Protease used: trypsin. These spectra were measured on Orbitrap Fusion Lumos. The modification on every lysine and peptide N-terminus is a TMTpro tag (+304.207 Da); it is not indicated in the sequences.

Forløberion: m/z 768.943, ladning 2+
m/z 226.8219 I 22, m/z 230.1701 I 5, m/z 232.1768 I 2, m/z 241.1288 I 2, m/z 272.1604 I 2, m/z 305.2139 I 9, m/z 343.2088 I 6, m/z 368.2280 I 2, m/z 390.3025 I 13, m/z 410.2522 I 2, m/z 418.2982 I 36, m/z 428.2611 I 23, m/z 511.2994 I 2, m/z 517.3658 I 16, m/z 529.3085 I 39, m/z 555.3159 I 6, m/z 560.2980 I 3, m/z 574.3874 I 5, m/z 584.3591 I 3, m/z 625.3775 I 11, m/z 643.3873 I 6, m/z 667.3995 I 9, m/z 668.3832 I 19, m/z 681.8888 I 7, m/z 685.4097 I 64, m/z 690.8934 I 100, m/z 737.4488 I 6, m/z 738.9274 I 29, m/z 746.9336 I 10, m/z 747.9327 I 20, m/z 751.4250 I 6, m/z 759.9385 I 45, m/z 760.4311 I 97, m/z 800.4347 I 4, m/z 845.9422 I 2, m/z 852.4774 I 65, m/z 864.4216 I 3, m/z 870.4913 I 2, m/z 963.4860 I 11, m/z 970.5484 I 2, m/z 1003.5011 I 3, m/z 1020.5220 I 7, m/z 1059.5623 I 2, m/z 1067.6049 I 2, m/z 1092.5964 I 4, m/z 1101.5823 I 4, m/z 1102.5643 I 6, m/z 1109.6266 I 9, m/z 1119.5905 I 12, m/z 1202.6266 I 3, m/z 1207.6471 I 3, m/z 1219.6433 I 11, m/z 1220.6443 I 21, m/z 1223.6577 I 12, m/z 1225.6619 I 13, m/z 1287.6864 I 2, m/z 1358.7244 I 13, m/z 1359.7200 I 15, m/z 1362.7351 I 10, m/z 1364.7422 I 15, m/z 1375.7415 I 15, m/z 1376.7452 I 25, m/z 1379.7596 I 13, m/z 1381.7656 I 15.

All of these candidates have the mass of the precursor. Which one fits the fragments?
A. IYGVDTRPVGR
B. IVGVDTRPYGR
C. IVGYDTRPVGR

The answer is C. Counting the matched b and y ions gives 13 for A, 9 for B and 16 for C.

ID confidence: 99%
Annotated peaks:
  305.2139 intact tag
  343.2088 y6++
  390.3025 a1
  410.2522 y4-H2O
  418.2982 b1
  428.2611 y4
  517.3658 b2
  555.3159 b7++
  560.2980 y10++
  574.3874 b3
  584.3591 y5
  667.3995 y6-H2O
  668.3832 y6-NH3
  681.8888 b10++
  685.4097 y6
  737.4488 b4
  759.9385 precursor-H2O++
  760.4311 precursor-NH3++
  800.4347 y7
  852.4774 b5
  1003.5011 y9-NH3
  1020.5220 y9
  1092.5964 b7-NH3
  1101.5823 y10-H2O
  1102.5643 y10-NH3
  1109.6266 b7
  1119.5905 y10